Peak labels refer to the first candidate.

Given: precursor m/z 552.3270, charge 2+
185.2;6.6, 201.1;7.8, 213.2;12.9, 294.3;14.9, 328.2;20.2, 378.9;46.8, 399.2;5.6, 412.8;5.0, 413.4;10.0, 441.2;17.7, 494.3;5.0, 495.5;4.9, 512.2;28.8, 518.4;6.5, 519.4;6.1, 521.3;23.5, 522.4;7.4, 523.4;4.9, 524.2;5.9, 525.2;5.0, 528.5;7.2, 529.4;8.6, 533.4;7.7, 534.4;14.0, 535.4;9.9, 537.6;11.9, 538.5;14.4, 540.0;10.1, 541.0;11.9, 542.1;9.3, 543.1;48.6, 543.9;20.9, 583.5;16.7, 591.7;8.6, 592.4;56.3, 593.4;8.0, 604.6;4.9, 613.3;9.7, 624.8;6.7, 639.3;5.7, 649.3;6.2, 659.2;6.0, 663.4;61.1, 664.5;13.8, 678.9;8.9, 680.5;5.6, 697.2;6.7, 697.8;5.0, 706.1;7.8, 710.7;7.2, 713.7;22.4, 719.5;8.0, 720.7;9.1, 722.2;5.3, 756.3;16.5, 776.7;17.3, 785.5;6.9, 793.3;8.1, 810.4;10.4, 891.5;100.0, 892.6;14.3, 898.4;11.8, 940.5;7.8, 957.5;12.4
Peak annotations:
y(2) +FK: 294.3
y(4) +NI: 521.3
y(5) +A: 592.4
y(6) +A: 663.4
y(7) +L: 776.7
y(8) +D: 891.5
b(2) +VL: 213.2
b(3) +D: 328.2
b(4) +L: 441.2
b(5) +A: 512.2
b(6) +A: 583.5
b(8) +NI: 810.4
b(9) +F: 957.5
b(5)-18: 494.3
b(7)-17: 680.5
b(8)-17: 793.3
b(9)-17: 940.5
a(2): 185.2
p-18^2: 543.1
y(4) M+1: 522.4
y(5) M+1: 593.4
y(6) M+1: 664.5
y(8) M+1: 892.6
Rank 1: VLDLAANIFK
Estimated confidence: 0.99
Alternative assignments: none in contention
Modifications: none
Molecular formula: C52H86N12O14
Monoisotopic mass: 1102.6386 Da
Mass error: +0.7 ppm
Intensity explained: 57%
Bonds covered: 7 of 9
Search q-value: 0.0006
Neutral mass: 1102.639 Da

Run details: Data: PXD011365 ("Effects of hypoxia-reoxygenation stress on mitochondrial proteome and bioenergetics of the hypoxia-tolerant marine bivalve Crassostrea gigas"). The sample is from Magallana gigas. Experimental condition: material: gill mitochondria. Digested with trypsin. Fragmentation by CID. Fragments were measured at unit resolution, so match them within 0.5 m/z.